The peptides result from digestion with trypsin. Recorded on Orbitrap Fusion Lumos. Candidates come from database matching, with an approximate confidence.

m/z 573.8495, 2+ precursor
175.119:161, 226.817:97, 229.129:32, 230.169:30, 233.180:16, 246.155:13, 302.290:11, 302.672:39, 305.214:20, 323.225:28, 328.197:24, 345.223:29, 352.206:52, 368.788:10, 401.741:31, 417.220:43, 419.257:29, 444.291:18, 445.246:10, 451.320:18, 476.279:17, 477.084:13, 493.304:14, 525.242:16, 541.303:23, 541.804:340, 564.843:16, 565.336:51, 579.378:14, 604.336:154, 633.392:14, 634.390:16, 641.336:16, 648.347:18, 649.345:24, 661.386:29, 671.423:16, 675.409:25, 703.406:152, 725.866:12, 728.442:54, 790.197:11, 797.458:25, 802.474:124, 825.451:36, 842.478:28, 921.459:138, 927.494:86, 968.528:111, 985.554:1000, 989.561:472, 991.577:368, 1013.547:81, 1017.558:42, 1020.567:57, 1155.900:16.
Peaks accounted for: 175.119 -> y1+ +R | 246.155 -> y2+ +A | 345.223 -> y3+ +V | 444.291 -> y4+ +V | 671.423 -> y6+ +QV | 728.442 -> y7+ +G | 419.257 -> b1+ +[+304.2071]-N | 476.279 -> b2+ +G | 604.336 -> b3+ +Q | 703.406 -> b4+ +V | 802.474 -> b5+ +V | 229.129 -> y2-NH3+ | 328.197 -> y3-NH3+ | 675.409 -> a4+ | 564.843 -> prec-H2O++ | 565.336 -> prec-NH3++ | 305.214 -> cleaved tag
Hits:
#1 [+304.2071]-NGQVVVAR (99%)
Mods: a TMTpro tag on the N-terminus
Chemical formula: C43[13C]7H88N14[15N]2O14
Error: +0.3 ppm
Cleavages seen: 7 of 7
Precursor neutral mass: 1145.684 Da
Order not shown by the fragments: none